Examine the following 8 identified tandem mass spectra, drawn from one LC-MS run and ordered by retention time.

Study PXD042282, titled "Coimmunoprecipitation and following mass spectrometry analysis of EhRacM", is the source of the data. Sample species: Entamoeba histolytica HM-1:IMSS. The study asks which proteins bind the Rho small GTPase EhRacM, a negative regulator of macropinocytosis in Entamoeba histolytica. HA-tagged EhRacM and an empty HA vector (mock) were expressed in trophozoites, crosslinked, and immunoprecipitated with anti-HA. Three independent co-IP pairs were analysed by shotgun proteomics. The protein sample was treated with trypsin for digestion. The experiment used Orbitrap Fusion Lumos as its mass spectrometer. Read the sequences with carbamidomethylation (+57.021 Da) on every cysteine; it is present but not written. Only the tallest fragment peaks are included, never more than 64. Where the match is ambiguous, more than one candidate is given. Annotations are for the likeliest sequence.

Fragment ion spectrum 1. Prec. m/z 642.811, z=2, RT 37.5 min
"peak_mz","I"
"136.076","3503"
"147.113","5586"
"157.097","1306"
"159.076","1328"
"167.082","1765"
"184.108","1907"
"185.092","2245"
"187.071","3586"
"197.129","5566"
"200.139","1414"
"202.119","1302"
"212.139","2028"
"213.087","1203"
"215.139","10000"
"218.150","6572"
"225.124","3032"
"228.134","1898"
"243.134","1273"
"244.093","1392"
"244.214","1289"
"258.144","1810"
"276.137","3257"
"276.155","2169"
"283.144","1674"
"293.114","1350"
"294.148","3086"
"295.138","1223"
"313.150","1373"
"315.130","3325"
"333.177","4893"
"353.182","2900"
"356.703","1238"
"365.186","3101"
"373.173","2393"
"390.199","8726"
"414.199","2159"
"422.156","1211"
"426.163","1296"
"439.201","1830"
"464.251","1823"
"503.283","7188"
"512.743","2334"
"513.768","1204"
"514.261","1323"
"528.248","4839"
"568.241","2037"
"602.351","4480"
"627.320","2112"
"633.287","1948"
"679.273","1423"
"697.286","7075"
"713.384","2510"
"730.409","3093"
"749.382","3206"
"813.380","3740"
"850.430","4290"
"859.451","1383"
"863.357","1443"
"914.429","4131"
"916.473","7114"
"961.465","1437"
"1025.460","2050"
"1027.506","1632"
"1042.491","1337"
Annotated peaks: 147.113 y1 | 294.148 y2 | 365.186 y3 | 528.248 y4 | 627.320 y5 | 813.380 y7 | 914.429 y8 | 1042.491 y9 | 243.134 b2 | 464.251 y4-CH4SO | 749.382 y7-CH4SO | 850.430 y8-CH4SO | 1025.460 y9-NH3 | 512.743 y9-H2O^2 | 225.124 b2-H2O | 353.182 b3-H2O | 215.139 a2 | 136.076 immonium Y
Sequence: EIQTGEVYAM(ox)K - 99%
Chemical formula: C55H89N13O20S | Calculated monoisotopic mass: 1283.6068 Da | Intensity explained: 34% | Residues whose order the peaks leave open: E1-I2, G5-E6
Probable co-eluting peptide: M(ox)KYEEPSQGEQVINEK, 3+, precursor 642.30. Ions: 276.137 b2 | 276.155 y2 | 390.199 y3 | 439.201 b3 | 503.283 y4 | 568.241 b4 | 602.351 y5 | 697.286 b5 | 730.409 y6 | 859.451 y7 | 916.473 y8

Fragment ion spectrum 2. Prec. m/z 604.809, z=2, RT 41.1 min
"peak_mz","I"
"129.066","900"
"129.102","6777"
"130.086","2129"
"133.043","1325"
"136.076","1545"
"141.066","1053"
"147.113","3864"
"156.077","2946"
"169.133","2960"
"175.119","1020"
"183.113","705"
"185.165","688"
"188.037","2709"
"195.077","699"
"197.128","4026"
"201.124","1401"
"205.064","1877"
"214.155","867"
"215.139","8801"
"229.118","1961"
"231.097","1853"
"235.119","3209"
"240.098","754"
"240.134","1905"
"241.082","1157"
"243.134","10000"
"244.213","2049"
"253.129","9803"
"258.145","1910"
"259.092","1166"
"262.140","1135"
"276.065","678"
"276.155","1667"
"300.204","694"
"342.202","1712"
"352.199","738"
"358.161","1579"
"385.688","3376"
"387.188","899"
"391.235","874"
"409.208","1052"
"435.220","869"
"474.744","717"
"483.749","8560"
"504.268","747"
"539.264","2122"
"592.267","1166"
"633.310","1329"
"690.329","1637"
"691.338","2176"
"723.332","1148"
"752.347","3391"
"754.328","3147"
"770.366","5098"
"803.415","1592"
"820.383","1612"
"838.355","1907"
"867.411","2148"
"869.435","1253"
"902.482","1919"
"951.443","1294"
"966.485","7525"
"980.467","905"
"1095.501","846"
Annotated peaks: 147.113 y1 | 754.328 y6 | 867.411 y7 | 966.485 y8 | 483.749 y8^2 | 243.134 b2 | 342.202 b3 | 129.102 y1-H2O | 130.086 y1-NH3 | 690.329 y6-CH4SO | 803.415 y7-CH4SO | 902.482 y8-CH4SO | 474.744 y8-H2O^2 | 539.264 y9-H2O^2 | 215.139 a2
Sequence: IEVITTEEM(ox)K - 85%
Chemical formula: C51H89N11O20S | Calculated monoisotopic mass: 1207.6006 Da | Intensity explained: 42% | Residues whose order the peaks leave open: I1-E2, T5-M9
Probable co-eluting peptide: EEIDNAEFDK, 2+, precursor 605.27. Ions: 259.092 b2 | 262.140 y2 | 409.208 y3 | 723.332 y6 | 838.355 y7 | 951.443 y8

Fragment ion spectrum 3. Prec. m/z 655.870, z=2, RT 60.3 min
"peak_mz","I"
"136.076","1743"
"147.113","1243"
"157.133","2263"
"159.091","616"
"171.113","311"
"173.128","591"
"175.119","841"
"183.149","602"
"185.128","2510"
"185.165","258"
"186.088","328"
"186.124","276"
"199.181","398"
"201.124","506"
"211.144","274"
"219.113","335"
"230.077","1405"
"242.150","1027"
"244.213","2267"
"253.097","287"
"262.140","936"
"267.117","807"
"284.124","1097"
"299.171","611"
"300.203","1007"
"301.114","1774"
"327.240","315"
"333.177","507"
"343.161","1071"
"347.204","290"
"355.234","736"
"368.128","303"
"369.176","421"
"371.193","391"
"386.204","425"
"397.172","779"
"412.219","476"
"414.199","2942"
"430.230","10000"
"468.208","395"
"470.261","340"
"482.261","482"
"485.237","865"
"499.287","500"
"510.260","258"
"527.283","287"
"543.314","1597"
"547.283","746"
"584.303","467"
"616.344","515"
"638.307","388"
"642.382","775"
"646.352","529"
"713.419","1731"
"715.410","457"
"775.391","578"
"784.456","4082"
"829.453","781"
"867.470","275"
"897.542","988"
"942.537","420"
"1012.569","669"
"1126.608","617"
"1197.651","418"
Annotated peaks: 147.113 y1 | 262.140 y2 | 333.177 y3 | 430.230 y4 | 543.314 y5 | 642.382 y6 | 713.419 y7 | 784.456 y8 | 897.542 y9 | 1012.569 y10 | 1126.608 y11 | 1197.651 y12 | 185.128 b2 | 299.171 b3 | 414.199 b4 | 527.283 b5 | 412.219 y4-H2O | 397.172 b4-NH3 | 510.260 b5-NH3 | 157.133 a2 | 386.204 a4 | 499.287 a5 | 171.113 int(AV) | 183.149 int(IP-CO) | 186.088 int(AN) | 211.144 int(IP) | 230.077 int(ND) | 242.150 int(AAV) | 284.124 int(PAD) | 301.114 int(AND) | 343.161 int(NDI) | 355.234 int(IAAV) | 371.193 int(DIAA)
Sequence: IANDIAAVIPADK - 99%
Chemical formula: C58H99N15O19 | Calculated monoisotopic mass: 1309.7242 Da | Intensity explained: 70% | Residues whose order the peaks leave open: none

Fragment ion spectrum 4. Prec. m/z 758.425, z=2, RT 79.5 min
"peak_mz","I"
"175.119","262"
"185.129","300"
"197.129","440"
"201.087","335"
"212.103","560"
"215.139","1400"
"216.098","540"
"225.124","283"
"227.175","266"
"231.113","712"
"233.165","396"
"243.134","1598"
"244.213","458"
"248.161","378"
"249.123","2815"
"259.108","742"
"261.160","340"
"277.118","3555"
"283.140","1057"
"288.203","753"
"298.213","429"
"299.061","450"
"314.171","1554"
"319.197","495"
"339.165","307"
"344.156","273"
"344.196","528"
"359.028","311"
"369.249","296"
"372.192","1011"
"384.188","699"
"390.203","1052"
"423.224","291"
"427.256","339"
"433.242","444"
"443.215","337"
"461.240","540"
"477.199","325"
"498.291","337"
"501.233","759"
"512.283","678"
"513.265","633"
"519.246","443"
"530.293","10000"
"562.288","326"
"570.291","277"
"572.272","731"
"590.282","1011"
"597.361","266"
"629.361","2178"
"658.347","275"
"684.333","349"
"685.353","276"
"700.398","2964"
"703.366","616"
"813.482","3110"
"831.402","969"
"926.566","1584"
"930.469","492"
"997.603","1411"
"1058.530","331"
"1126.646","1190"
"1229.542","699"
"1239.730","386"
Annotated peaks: 248.161 y2 | 319.197 y3 | 433.242 y4 | 530.293 y5 | 629.361 y6 | 700.398 y7 | 813.482 y8 | 926.566 y9 | 997.603 y10 | 1126.646 y11 | 1239.730 y12 | 277.118 b2 | 390.203 b3 | 519.246 b4 | 590.282 b5 | 703.366 b6 | 512.283 y5-H2O | 513.265 y5-NH3 | 259.108 b2-H2O | 372.192 b3-H2O | 501.233 b4-H2O | 572.272 b5-H2O | 685.353 b6-H2O | 249.123 a2 | 562.288 a5 | 185.129 int(AL) | 197.129 int(VP) | 201.087 int(EA) | 212.103 int(PN) | 215.139 int(IE-CO) | 225.124 int(IE-H2O) | 227.175 int(LL) | 233.165 int(FI-CO) | 243.134 int(IE) | 261.160 int(FI) | 283.140 int(PNA) | 298.213 int(ALL) | 314.171 int(IEA) | 369.249 int(ALLA) | 384.188 int(PNAT) | 427.256 int(IEAL) | 461.240 int(FIEA)
Sequence: EFIEALLAVPNATK - 99%
Chemical formula: C70H114N16O21 | Calculated monoisotopic mass: 1514.8344 Da | Intensity explained: 84% | Residues whose order the peaks leave open: E1-F2, T13-K14

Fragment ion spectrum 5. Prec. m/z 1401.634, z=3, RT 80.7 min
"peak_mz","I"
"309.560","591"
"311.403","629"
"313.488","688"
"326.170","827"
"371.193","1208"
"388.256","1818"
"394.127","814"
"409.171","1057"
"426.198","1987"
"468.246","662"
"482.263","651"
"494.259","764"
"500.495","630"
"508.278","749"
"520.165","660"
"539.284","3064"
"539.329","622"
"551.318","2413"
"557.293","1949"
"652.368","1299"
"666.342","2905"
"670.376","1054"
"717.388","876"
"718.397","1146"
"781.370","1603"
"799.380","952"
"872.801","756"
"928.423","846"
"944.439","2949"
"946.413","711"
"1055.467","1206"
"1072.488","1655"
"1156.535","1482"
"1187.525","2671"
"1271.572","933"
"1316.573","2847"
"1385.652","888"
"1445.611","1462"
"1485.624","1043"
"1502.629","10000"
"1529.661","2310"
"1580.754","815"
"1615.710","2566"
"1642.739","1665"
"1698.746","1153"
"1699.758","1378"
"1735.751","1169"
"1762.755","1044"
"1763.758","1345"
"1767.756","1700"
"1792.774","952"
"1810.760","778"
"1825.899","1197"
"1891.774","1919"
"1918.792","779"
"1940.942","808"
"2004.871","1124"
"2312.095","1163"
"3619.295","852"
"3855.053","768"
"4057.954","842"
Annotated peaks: 388.256 y3 | 551.318 y4 | 666.342 y5 | 781.370 y6 | 944.439 y7 | 1072.488 y8 | 1187.525 y9 | 1316.573 y10 | 1445.611 y11 | 1502.629 y12 | 1615.710 y13 | 1762.755 y14 | 1891.774 y15 | 946.413 y15^2 | 2004.871 y16 | 371.193 b4 | 557.293 b6 | 670.376 b7 | 1825.899 b17 | 1940.942 b18 | 2312.095 b21 | 1156.535 b21^2 | 1055.467 y8-NH3 | 1485.624 y12-NH3 | 1698.746 y14-CH4SO | 539.284 b6-H2O | 652.368 b7-H2O | 1580.754 b15-NH3 | 326.170 int(PID) | 394.127 int(YDD) | 1699.758 y14-CH4SO isotope | 1763.758 y14 isotope
Sequence: GEALSVLPIDKTEDELDDEEIEM(ox)LGEEDQYDDYLQK - 99%
Chemical formula: C179H276N40O74S | Calculated monoisotopic mass: 4201.8784 Da | Intensity explained: 68% | Residues whose order the peaks leave open: G1-L4, S5-V6, P8-D17, L34-K36

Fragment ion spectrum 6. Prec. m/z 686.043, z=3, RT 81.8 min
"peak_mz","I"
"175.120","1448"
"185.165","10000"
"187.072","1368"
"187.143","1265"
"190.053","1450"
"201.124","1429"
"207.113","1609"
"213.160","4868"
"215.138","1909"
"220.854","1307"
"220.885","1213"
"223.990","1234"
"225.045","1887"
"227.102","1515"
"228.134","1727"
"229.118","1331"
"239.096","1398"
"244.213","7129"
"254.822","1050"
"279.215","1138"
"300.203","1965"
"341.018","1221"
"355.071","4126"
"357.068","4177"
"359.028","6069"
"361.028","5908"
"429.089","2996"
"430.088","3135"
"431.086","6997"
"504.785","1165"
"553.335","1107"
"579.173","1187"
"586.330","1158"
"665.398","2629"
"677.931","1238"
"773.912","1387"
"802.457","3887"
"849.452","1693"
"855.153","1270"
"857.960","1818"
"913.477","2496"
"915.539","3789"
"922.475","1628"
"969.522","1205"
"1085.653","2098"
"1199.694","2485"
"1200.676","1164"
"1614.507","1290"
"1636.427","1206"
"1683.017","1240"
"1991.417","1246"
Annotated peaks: 175.120 y1 | 665.398 y5 | 802.457 y6 | 915.539 y7 | 1085.653 y9 | 1199.694 y10 | 857.960 y15^2 | 922.475 y16^2 | 213.160 b2 | 849.452 y15-NH3^2 | 913.477 y16-H2O^2 | 185.165 a2
Sequence: VIEGLDTENGILHTLLYR - 90%
Chemical formula: C92H150N24O29 | Calculated monoisotopic mass: 2055.1001 Da | Intensity explained: 32% | Residues whose order the peaks leave open: V1-I2, G4-E8, G10-I11, T14-Y17

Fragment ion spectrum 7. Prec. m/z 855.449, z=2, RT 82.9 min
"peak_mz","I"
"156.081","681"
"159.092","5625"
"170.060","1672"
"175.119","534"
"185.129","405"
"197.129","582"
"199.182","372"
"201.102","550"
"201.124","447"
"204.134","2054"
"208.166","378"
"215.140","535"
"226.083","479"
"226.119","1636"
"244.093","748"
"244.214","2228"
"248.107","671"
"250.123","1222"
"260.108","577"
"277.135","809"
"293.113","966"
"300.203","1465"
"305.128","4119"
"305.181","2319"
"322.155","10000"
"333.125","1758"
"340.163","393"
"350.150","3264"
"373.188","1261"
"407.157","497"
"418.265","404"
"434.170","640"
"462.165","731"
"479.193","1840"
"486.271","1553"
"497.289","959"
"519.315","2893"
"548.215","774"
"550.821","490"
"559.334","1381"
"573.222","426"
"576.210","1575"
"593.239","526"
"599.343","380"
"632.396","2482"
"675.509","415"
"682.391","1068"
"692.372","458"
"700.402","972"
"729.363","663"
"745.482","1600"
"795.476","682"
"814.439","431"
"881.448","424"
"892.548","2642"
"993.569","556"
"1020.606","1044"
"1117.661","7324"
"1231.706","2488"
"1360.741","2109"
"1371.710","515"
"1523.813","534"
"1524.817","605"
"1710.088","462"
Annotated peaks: 204.134 y2 | 305.181 y3 | 418.265 y4 | 519.315 y5 | 632.396 y6 | 745.482 y7 | 892.548 y8 | 1020.606 y9 | 1117.661 y10 | 559.334 y10^2 | 1231.706 y11 | 1360.741 y12 | 1523.813 y13 | 350.150 b2 | 479.193 b3 | 593.239 b4 | 550.821 y10-NH3^2 | 576.210 b4-NH3 | 322.155 a2 | 197.129 int(LT-H2O) | 215.140 int(LT) | 226.083 int(EN-H2O) | 226.119 int(PQ) | 244.093 int(EN) | 293.113 int(YE) | 340.163 int(NPQ) | 373.188 int(PQF) | 407.157 int(YEN) | 486.271 int(PQFL) | 700.402 int(PQFLLT) | 159.092 immonium W | 1524.817 y13 isotope
Sequence: WYENPQFLLTLTGK - 99%
Chemical formula: C82H120N18O22 | Calculated monoisotopic mass: 1708.8825 Da | Intensity explained: 70% | Residues whose order the peaks leave open: G13-K14

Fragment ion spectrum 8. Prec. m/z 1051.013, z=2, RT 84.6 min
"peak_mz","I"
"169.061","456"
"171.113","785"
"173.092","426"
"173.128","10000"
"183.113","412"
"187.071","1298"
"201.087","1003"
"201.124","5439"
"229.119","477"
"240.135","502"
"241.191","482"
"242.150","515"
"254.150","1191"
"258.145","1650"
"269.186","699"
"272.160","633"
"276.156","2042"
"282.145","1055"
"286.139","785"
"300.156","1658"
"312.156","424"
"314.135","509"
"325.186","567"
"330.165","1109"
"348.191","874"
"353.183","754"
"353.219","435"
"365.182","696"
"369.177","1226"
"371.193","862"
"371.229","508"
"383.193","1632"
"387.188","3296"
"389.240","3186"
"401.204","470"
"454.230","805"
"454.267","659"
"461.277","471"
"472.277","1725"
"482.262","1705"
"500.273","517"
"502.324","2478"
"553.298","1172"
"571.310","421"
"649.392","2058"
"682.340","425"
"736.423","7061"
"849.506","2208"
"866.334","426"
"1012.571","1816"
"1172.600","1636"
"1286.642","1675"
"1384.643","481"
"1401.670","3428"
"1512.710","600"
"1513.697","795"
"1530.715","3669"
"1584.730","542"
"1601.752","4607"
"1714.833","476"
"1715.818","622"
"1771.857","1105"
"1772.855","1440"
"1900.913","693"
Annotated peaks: 276.156 y2 | 389.240 y3 | 502.324 y4 | 649.392 y5 | 736.423 y6 | 849.506 y7 | 1012.571 y8 | 1172.600 y9 | 1286.642 y10 | 1401.670 y11 | 1530.715 y12 | 1601.752 y13 | 1714.833 y14 | 1771.857 y15 | 1900.913 y16 | 201.124 b2 | 330.165 b3 | 387.188 b4 | 500.273 b5 | 571.310 b6 | 258.145 y2-H2O | 371.229 y3-H2O | 1384.643 y11-NH3 | 1512.710 y12-H2O | 1513.697 y12-NH3 | 1584.730 y13-NH3 | 183.113 b2-H2O | 312.156 b3-H2O | 369.177 b4-H2O | 482.262 b5-H2O | 553.298 b6-H2O | 682.340 b7-H2O | 173.128 a2 | 472.277 a5 | 169.061 int(EG-H2O) | 171.113 int(GL) | 173.092 int(AE-CO) | 187.071 int(EG) | 201.087 int(AE) | 229.119 int(VE) | 242.150 int(GLA) | 282.145 int(EGL-H2O) | 286.139 int(VEG) | 300.156 int(EGL) | 348.191 int(ISF) | 371.193 int(EGLA) | 461.277 int(ISFL) | 1772.855 y15 isotope
Sequence: TVEGLAEDNCYISFLLEK - 99%
Chemical formula: C93H145N21O32S | Calculated monoisotopic mass: 2100.0085 Da | Intensity explained: 88% | Residues whose order the peaks leave open: T1-V2, E17-K18